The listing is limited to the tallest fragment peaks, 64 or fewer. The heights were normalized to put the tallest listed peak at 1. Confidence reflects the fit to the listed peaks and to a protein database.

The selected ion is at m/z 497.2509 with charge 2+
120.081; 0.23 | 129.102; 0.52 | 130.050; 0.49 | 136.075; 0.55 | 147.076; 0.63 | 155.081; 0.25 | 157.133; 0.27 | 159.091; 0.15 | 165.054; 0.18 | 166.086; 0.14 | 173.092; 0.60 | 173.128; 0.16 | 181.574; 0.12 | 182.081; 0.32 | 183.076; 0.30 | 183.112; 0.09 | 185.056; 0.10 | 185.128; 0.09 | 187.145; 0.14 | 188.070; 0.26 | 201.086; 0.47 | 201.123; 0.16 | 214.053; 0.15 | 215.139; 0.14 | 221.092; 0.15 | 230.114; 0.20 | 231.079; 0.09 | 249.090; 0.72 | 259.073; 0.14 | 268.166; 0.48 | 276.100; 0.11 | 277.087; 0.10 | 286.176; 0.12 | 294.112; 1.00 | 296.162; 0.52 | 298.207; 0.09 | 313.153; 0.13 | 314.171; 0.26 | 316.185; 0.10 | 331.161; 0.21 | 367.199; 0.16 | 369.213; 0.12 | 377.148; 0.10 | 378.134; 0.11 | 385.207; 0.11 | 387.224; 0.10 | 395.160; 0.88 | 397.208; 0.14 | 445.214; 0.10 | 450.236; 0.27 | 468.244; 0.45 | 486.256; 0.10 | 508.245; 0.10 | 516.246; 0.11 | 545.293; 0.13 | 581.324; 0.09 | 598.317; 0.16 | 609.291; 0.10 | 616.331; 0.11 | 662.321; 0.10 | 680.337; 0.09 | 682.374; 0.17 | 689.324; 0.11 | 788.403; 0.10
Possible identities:
#1 EALATITM[Oxidation]Q 0.99
Chemical formula: C41H72N10O16S
Monoisotopic mass: 992.4848 Da
Mass error: +2.4 ppm
Share of listed intensity explained: 63%
Bond coverage: 7 of 8
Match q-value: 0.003
Protein match: Myelin and lymphocyte protein (MAL, P21145)
Residues: 106-114
Protein's organism: Homo sapiens
Termini: one end was not made by the enzyme
Order not fixed by the main ion series: E1-A2
Peak annotations:
  147.08 y1
  294.11 y2
  395.16 y3
  508.25 y4
  609.29 y5
  201.09 b2
  314.17 b3
  385.21 b4
  486.26 b5
  130.05 y1-NH3
  230.11 y2-CH4SO
  276.10 y2-H2O
  277.09 y2-NH3
  331.16 y3-CH4SO
  377.15 y3-H2O
  378.13 y3-NH3
  545.29 y5-CH4SO
  616.33 y6-CH4SO
  662.32 y6-H2O
  183.08 b2-H2O
  296.16 b3-H2O
  367.20 b4-H2O
  468.24 b5-H2O
  581.32 b6-H2O
  682.37 b7-H2O
  173.09 a2
  286.18 a3
  157.13 internal-AL-CO
  185.13 internal-AL
  187.15 internal-TI-CO
  215.14 internal-TI
  231.08 internal-TM[Oxidation]-H2O
  249.09 internal-TM[Oxidation]
  316.19 internal-TIT
  387.22 internal-ATIT

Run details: Sample: Homo sapiens. The digest was prepared with chymotrypsin. Instrument = Orbitrap Eclipse; fragmentation = HCD.